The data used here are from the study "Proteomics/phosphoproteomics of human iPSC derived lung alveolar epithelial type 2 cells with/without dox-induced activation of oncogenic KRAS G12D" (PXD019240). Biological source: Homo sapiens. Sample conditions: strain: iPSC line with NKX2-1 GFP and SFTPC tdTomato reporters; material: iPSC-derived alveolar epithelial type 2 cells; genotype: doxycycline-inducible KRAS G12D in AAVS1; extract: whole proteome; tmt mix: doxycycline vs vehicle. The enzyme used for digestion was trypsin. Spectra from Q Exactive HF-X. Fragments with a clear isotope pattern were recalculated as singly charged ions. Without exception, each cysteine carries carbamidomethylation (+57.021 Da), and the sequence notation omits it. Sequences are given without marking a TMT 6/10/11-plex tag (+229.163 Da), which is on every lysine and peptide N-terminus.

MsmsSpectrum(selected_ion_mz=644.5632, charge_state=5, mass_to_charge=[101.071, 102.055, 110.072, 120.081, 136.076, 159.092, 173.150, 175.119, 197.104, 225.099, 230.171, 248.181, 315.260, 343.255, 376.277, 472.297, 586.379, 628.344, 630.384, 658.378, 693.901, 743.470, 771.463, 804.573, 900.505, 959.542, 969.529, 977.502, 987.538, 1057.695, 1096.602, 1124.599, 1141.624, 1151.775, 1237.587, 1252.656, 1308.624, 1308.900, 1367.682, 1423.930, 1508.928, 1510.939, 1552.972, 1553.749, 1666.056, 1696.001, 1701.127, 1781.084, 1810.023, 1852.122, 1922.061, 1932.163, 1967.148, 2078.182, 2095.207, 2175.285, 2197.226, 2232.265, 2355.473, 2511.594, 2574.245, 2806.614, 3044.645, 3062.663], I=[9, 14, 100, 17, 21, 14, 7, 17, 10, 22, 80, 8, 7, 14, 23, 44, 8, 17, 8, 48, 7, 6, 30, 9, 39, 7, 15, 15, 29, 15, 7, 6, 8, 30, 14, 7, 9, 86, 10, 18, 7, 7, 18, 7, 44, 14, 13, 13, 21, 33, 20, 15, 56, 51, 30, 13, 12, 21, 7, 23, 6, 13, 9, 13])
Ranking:
1) IEWLESHQDADIEDFKAKK - 99%
PTMs: only the fixed ones
Calculated mass: 3217.7795 Da
Intensity explained: 72%
Cleavages seen: 16 of 18
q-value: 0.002
Protein's organism: Homo sapiens
Precursor neutral mass: 3217.780 Da
Marked peaks:
110.07,Imm-H
1308.90,y5
230.17,tag ion
1967.15,y11
2078.18,y12-NH3
658.38,b3
1666.06,y8
472.30,b2
900.51,b5
1852.12,y10
771.46,b4
2095.21,y12
987.54,b6
376.28,y1
225.10,internal SH
2232.27,y13
1423.93,y6
1552.97,y7
120.08,Imm-F
969.53,b6-H2O
159.09,Imm-W
102.06,Imm-E
343.26,b1
1781.08,y9
1367.68,b9
197.10,internal SH-CO
101.07,Imm-Q
804.57,y3
630.38,a3
1252.66,b8
1096.60,a7
1553.75,b11
315.26,a1
959.54,a6
1124.60,b7
743.47,a4